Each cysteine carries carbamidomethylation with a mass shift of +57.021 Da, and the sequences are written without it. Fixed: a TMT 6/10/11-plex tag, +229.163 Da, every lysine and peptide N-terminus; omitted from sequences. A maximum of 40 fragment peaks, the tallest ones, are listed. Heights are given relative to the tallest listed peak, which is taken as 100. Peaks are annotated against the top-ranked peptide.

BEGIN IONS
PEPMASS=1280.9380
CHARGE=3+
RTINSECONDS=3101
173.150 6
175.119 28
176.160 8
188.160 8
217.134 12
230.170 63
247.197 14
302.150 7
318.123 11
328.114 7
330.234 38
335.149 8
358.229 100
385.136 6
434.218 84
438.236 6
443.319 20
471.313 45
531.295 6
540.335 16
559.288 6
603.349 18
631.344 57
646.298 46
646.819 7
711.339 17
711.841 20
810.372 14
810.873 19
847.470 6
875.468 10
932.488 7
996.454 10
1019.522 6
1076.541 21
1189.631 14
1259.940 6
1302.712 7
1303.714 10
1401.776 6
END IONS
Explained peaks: 175.119 [y1 +R], 335.149 [y2 +C], 434.218 [y3 +V], 646.298 [y5 +PD], 646.819 [y8(2+) +CKE], 711.339 [y9(2+) +E], 358.229 [b1 +Q], 471.313 [b2 +I], 631.344 [b3 +C], 875.468 [b5 +PF], 932.488 [b6 +G], 1019.522 [b7 +S], 1076.541 [b8 +G], 1189.631 [b9 +I], 1302.712 [b10 +I], 1401.776 [b11 +V], 318.123 [y2-NH3], 330.234 [a1], 443.319 [a2], 603.349 [a3], 847.470 [a5], 302.150 [int(PFG)], 328.114 [int(PDD)], 385.136 [int(GPDD)], 559.288 [int(PFGSGI)], 230.170 [tag ion], 711.841 [y9(2+) iso1], 1303.714 [b10 iso1]
Suggested sequence: QICPFGSGIIVGPDDSAVDM[Oxidation]DECKEPDVCR (prob. 99%)
Formula: C155[13C]8H260N40[15N]2O56S4
Theoretical neutral mass: 3839.7880 Da
Error: +1.1 ppm
Cleavages seen: 16 of 29
Protein: Fibrillin-1 (Fbn1, Q61554)
Protein's organism: Mus musculus
Precursor neutral mass: 3839.792 Da
Residues the ladder does not order: P4-F5, G12-D21, C23-E25, P26-D27

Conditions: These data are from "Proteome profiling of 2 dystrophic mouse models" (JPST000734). The sample material stems from Mus musculus. Conditions of this sample: strain: C57BL/6 background; material: tibialis anterior muscle; health: mixed: healthy and Duchenne muscular dystrophy models; time: 80 weeks of age; multiplexed genotypes: wild type, mdx, mdx52 (3 mice each); fraction: IEF fraction 07. For digestion, trypsin was used. The instrument in this experiment was Q Exactive; ions were fragmented by HCD.